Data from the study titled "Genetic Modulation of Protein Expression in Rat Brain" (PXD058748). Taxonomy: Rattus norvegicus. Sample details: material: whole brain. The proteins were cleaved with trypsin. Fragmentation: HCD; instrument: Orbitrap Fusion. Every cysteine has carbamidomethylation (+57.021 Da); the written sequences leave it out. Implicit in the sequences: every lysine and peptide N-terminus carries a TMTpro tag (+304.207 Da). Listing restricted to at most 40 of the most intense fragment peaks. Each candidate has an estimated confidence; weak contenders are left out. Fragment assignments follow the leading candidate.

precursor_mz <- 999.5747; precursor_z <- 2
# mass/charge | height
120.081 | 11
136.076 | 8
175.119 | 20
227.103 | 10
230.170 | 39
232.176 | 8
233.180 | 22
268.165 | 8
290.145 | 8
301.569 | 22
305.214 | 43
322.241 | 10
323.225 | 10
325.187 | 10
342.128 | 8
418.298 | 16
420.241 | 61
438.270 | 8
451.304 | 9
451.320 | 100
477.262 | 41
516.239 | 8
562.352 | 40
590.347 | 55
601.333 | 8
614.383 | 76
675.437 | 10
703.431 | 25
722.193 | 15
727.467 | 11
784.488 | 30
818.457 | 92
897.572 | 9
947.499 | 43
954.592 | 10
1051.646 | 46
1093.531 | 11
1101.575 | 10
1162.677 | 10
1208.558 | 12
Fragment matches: 451.320: y1 | 614.383: y2 | 727.467: y3 | 784.488: y4 | 897.572: y5 | 954.592: y6 | 1051.646: y7 | 420.241: b1 | 477.262: b2 | 590.347: b3 | 703.431: b4 | 818.457: b5 | 947.499: b6 | 1101.575: b8 | 1162.677: y8-18 | 562.352: a3 | 675.437: a4 | 227.103: EP internal | 268.165: PGL internal | 325.187: PGLG internal | 342.128: DEP internal | 438.270: PGLGI internal | 601.333: PGLGIY internal | 136.076: Imm-Y | 305.214: intact tag
Assignment: DGLLDEPGLGIYK (99%)
Modified residues: only the fixed ones | Chemical formula: C79[13C]14H150N16[15N]4O27 | Monoisotopic mass: 1997.1330 Da | Precursor mass error: +0.9 ppm | Matched intensity: 78% | Bond coverage: 12 of 12 | Neutral mass: 1997.135 Da | Residues whose order the peaks leave open: none